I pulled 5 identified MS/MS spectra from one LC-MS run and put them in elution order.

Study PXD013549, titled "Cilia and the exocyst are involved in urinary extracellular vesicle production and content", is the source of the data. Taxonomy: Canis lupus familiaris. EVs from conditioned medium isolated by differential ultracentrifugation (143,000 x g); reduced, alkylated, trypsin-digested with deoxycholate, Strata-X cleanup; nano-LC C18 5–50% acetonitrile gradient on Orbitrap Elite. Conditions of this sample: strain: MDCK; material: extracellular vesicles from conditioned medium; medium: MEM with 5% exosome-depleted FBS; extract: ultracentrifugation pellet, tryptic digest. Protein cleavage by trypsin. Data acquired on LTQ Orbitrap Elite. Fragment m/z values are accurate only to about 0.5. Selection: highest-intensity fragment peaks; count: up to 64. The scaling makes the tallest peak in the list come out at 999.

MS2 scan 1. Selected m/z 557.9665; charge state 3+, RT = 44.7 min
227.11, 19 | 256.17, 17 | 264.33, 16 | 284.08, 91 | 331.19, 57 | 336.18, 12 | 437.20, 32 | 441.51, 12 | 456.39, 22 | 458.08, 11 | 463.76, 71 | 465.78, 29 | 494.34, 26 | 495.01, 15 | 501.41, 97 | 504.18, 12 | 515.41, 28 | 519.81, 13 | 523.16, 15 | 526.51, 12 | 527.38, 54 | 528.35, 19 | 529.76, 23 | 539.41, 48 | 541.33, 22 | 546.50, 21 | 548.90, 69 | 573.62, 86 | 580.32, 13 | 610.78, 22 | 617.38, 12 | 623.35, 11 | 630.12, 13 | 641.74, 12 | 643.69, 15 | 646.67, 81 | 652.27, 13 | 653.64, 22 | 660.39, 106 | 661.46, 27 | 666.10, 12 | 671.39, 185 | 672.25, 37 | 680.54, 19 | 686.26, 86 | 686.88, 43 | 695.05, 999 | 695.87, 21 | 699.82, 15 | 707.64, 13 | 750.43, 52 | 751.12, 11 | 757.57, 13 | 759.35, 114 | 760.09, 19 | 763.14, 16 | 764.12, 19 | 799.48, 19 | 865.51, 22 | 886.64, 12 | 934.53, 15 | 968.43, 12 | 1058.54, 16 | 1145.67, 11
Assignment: GPEPPRPAAGAGSPVPSK
Reliability: almost certain
Molecular formula: C73H118N22O23; Matched intensity: 69%
Fragment ions:
227.11, 19 (n/a) | 256.17, 17 (n/a) | 264.33, 16 (n/a) | 284.08, 91 (b3) | 331.19, 57 (y3) | 336.18, 12 (n/a) | 437.20, 32 (b9++) | 441.51, 12 (n/a) | 456.39, 22 (n/a) | 458.08, 11 (n/a) | 463.76, 71 (y15+++) | 465.78, 29 (b10++) | 494.34, 26 (n/a) | 495.01, 15 (n/a) | 501.41, 97 (b11++) | 504.18, 12 (n/a) | 515.41, 28 (n/a) | 519.81, 13 (n/a) | 523.16, 15 (n/a) | 526.51, 12 (n/a) | 527.38, 54 (y5) | 528.35, 19 (y5 isotope) | 529.76, 23 (b12++) | 539.41, 48 (n/a) | 541.33, 22 (n/a) | 546.50, 21 (n/a) | 548.90, 69 (n/a) | 573.62, 86 (b13++) | 580.32, 13 (n/a) | 610.78, 22 (n/a) | 617.38, 12 (n/a) | 623.35, 11 (n/a) | 630.12, 13 (n/a) | 641.74, 12 (n/a) | 643.69, 15 (n/a) | 646.67, 81 (y14++) | 652.27, 13 (n/a) | 653.64, 22 (n/a) | 660.39, 106 (n/a) | 661.46, 27 (n/a) | 666.10, 12 (n/a) | 671.39, 185 (y7) | 672.25, 37 (y7 isotope) | 680.54, 19 (n/a) | 686.26, 86 (y15-H2O++ or y15-NH3++) | 686.88, 43 (n/a) | 695.05, 999 (y15++) | 695.87, 21 (n/a) | 699.82, 15 (n/a) | 707.64, 13 (n/a) | 750.43, 52 (y16-H2O++) | 751.12, 11 (n/a) | 757.57, 13 (n/a) | 759.35, 114 (y16++) | 760.09, 19 (n/a) | 763.14, 16 (n/a) | 764.12, 19 (n/a) | 799.48, 19 (n/a) | 865.51, 22 (n/a) | 886.64, 12 (n/a) | 934.53, 15 (n/a) | 968.43, 12 (n/a) | 1058.54, 16 (n/a) | 1145.67, 11 (n/a)

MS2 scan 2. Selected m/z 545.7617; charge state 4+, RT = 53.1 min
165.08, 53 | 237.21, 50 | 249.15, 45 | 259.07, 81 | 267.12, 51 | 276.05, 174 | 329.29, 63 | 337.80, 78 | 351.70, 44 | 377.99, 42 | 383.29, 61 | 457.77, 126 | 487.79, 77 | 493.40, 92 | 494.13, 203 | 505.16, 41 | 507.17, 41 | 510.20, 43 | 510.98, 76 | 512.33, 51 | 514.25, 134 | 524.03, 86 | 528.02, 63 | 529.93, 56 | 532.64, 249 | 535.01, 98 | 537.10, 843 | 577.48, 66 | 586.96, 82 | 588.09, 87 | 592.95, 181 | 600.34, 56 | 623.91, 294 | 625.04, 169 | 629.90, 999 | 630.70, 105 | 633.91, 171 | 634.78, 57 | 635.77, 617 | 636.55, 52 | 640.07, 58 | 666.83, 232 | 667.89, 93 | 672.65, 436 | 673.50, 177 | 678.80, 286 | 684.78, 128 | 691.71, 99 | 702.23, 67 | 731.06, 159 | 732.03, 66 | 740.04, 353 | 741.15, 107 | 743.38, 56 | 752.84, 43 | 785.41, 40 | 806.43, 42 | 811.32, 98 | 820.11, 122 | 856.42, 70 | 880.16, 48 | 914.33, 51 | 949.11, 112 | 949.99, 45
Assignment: FQEHC[+57.0215]PDLERQEVEVHK
Reliability: almost certain
Molecular formula: C93H142N28O31S; Matched intensity: 46%
Fragment ions:
165.08, 53 (n/a) | 237.21, 50 (n/a) | 249.15, 45 (n/a) | 259.07, 81 (b2-NH3) | 267.12, 51 (y2-NH3) | 276.05, 174 (b2) | 329.29, 63 (n/a) | 337.80, 78 (n/a) | 351.70, 44 (b5++) | 377.99, 42 (n/a) | 383.29, 61 (y3) | 457.77, 126 (b7++) | 487.79, 77 (n/a) | 493.40, 92 (n/a) | 494.13, 203 (n/a) | 505.16, 41 (n/a) | 507.17, 41 (n/a) | 510.20, 43 (n/a) | 510.98, 76 (n/a) | 512.33, 51 (y4) | 514.25, 134 (b8++ or a4) | 524.03, 86 (b12+++ or b4-H2O) | 528.02, 63 (n/a) | 529.93, 56 (n/a) | 532.64, 249 (n/a) | 535.01, 98 (n/a) | 537.10, 843 (n/a) | 577.48, 66 (y9++) | 586.96, 82 (n/a) | 588.09, 87 (n/a) | 592.95, 181 (y14+++) | 600.34, 56 (n/a) | 623.91, 294 (n/a) | 625.04, 169 (n/a) | 629.90, 999 (y15-H2O+++) | 630.70, 105 (n/a) | 633.91, 171 (y10++) | 634.78, 57 (n/a) | 635.77, 617 (y15+++) | 636.55, 52 (n/a) | 640.07, 58 (n/a) | 666.83, 232 (n/a) | 667.89, 93 (n/a) | 672.65, 436 (n/a) | 673.50, 177 (n/a) | 678.80, 286 (b16+++ or y16+++) | 684.78, 128 (n/a) | 691.71, 99 (y11++) | 702.23, 67 (b5) | 731.06, 159 (y12-H2O++) | 732.03, 66 (n/a) | 740.04, 353 (y12++) | 741.15, 107 (n/a) | 743.38, 56 (n/a) | 752.84, 43 (n/a) | 785.41, 40 (b12++) | 806.43, 42 (n/a) | 811.32, 98 (n/a) | 820.11, 122 (y13++) | 856.42, 70 (n/a) | 880.16, 48 (n/a) | 914.33, 51 (b7) | 949.11, 112 (b15++) | 949.99, 45 (n/a)

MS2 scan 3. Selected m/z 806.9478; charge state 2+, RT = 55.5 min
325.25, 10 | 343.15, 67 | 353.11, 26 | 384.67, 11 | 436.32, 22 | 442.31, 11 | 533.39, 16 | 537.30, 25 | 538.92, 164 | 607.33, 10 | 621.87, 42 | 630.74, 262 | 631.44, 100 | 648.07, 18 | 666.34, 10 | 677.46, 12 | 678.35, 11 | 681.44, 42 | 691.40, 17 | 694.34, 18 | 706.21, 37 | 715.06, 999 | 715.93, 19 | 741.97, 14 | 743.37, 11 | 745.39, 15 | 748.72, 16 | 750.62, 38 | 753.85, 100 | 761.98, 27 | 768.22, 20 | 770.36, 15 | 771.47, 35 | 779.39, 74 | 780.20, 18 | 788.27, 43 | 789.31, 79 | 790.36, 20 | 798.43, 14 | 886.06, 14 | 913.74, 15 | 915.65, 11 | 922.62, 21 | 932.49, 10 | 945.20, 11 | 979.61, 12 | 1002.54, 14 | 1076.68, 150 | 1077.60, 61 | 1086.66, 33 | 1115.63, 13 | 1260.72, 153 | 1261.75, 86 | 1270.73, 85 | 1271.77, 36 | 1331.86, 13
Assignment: LAPAPSPGPGSPAAVPAR
Reliability: almost certain
Molecular formula: C72H117N21O21; Matched intensity: 72%; From protein: N-acylglucosamine 2-epimerase (RENBP, A0A8C0Z2M0)
Fragment ions:
325.25, 10 (n/a) | 343.15, 67 (y3) | 353.11, 26 (b4) | 384.67, 11 (n/a) | 436.32, 22 (n/a) | 442.31, 11 (n/a) | 533.39, 16 (n/a) | 537.30, 25 (b6) | 538.92, 164 (y12++) | 607.33, 10 (n/a) | 621.87, 42 (y14-H2O++) | 630.74, 262 (y14++) | 631.44, 100 (n/a) | 648.07, 18 (n/a) | 666.34, 10 (n/a) | 677.46, 12 (n/a) | 678.35, 11 (n/a) | 681.44, 42 (y7) | 691.40, 17 (n/a) | 694.34, 18 (n/a) | 706.21, 37 (n/a) | 715.06, 999 (y16++) | 715.93, 19 (n/a) | 741.97, 14 (n/a) | 743.37, 11 (n/a) | 745.39, 15 (n/a) | 748.72, 16 (n/a) | 750.62, 38 (n/a) | 753.85, 100 (n/a) | 761.98, 27 (n/a) | 768.22, 20 (y8) | 770.36, 15 (n/a) | 771.47, 35 (b9-NH3) | 779.39, 74 (n/a) | 780.20, 18 (n/a) | 788.27, 43 (b9) | 789.31, 79 (n/a) | 790.36, 20 (n/a) | 798.43, 14 (n/a) | 886.06, 14 (n/a) | 913.74, 15 (n/a) | 915.65, 11 (n/a) | 922.62, 21 (y10) | 932.49, 10 (n/a) | 945.20, 11 (n/a) | 979.61, 12 (n/a) | 1002.54, 14 (n/a) | 1076.68, 150 (y12) | 1077.60, 61 (y12 isotope) | 1086.66, 33 (n/a) | 1115.63, 13 (n/a) | 1260.72, 153 (y14) | 1261.75, 86 (y14 isotope) | 1270.73, 85 (b15) | 1271.77, 36 (b15 isotope) | 1331.86, 13 (n/a)

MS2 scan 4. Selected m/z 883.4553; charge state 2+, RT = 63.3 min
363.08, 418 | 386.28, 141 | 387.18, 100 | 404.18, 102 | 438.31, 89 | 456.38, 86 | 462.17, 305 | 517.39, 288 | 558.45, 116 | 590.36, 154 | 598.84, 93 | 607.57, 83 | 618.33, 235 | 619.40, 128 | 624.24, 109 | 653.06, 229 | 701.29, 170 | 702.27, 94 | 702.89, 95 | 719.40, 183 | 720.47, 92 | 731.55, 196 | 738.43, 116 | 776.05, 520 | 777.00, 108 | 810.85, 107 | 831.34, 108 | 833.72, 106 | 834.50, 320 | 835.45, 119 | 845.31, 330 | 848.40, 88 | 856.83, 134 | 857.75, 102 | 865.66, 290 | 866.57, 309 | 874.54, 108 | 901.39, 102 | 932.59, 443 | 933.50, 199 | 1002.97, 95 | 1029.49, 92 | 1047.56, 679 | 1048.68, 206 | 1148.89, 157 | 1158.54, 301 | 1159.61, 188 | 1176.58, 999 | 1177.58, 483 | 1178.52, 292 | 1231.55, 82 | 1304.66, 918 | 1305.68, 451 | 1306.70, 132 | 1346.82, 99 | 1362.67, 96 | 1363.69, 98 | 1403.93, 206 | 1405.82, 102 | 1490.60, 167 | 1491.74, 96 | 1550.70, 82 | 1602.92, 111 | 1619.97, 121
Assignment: SQFVKEDSNLTLQEK
Reliability: almost certain
Molecular formula: C76H124N20O28; Matched intensity: 71%; From protein: Ras GTPase-activating-like protein IQGAP1 (IQGAP1, A0A8C0RAA7)
Fragment ions:
363.08, 418 (b3) | 386.28, 141 (y3-H2O) | 387.18, 100 (n/a) | 404.18, 102 (y3) | 438.31, 89 (n/a) | 456.38, 86 (n/a) | 462.17, 305 (b4) | 517.39, 288 (y4) | 558.45, 116 (n/a) | 590.36, 154 (b5) | 598.84, 93 (n/a) | 607.57, 83 (n/a) | 618.33, 235 (y5) | 619.40, 128 (n/a) | 624.24, 109 (n/a) | 653.06, 229 (y11++) | 701.29, 170 (b6-H2O) | 702.27, 94 (n/a) | 702.89, 95 (n/a) | 719.40, 183 (b6) | 720.47, 92 (b6 isotope) | 731.55, 196 (y6) | 738.43, 116 (n/a) | 776.05, 520 (y13++) | 777.00, 108 (n/a) | 810.85, 107 (n/a) | 831.34, 108 (n/a) | 833.72, 106 (n/a) | 834.50, 320 (b7) | 835.45, 119 (b7 isotope) | 845.31, 330 (y7) | 848.40, 88 (n/a) | 856.83, 134 (n/a) | 857.75, 102 (n/a) | 865.66, 290 (n/a) | 866.57, 309 (n/a) | 874.54, 108 (prec-H2O++) | 901.39, 102 (n/a) | 932.59, 443 (y8) | 933.50, 199 (y8 isotope) | 1002.97, 95 (n/a) | 1029.49, 92 (y9-H2O) | 1047.56, 679 (y9) | 1048.68, 206 (y9 isotope) | 1148.89, 157 (n/a) | 1158.54, 301 (n/a) | 1159.61, 188 (n/a) | 1176.58, 999 (y10) | 1177.58, 483 (y10 isotope) | 1178.52, 292 (n/a) | 1231.55, 82 (b11-H2O) | 1304.66, 918 (y11) | 1305.68, 451 (y11 isotope) | 1306.70, 132 (n/a) | 1346.82, 99 (n/a) | 1362.67, 96 (b12) | 1363.69, 98 (b12 isotope) | 1403.93, 206 (y12) | 1405.82, 102 (n/a) | 1490.60, 167 (b13) | 1491.74, 96 (b13 isotope) | 1550.70, 82 (y13) | 1602.92, 111 (b14-NH3) | 1619.97, 121 (b14)

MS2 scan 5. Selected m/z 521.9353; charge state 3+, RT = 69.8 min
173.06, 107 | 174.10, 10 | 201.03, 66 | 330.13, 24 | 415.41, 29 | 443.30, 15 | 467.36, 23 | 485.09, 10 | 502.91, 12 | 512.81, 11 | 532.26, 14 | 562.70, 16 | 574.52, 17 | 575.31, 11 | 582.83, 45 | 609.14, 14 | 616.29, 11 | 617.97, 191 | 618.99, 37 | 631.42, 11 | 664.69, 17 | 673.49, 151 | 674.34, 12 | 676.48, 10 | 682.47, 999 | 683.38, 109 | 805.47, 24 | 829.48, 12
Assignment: SLESDVKADTSGNLK
Reliability: almost certain
Molecular formula: C64H110N18O27; Matched intensity: 79%
Fragment ions:
173.06, 107 (a2) | 174.10, 10 (n/a) | 201.03, 66 (b2) | 330.13, 24 (b3) | 415.41, 29 (n/a) | 443.30, 15 (n/a) | 467.36, 23 (y9++) | 485.09, 10 (n/a) | 502.91, 12 (n/a) | 512.81, 11 (n/a) | 532.26, 14 (n/a) | 562.70, 16 (n/a) | 574.52, 17 (n/a) | 575.31, 11 (n/a) | 582.83, 45 (n/a) | 609.14, 14 (n/a) | 616.29, 11 (n/a) | 617.97, 191 (y12++) | 618.99, 37 (n/a) | 631.42, 11 (n/a) | 664.69, 17 (n/a) | 673.49, 151 (y13-H2O++) | 674.34, 12 (n/a) | 676.48, 10 (n/a) | 682.47, 999 (y13++) | 683.38, 109 (n/a) | 805.47, 24 (y8) | 829.48, 12 (n/a)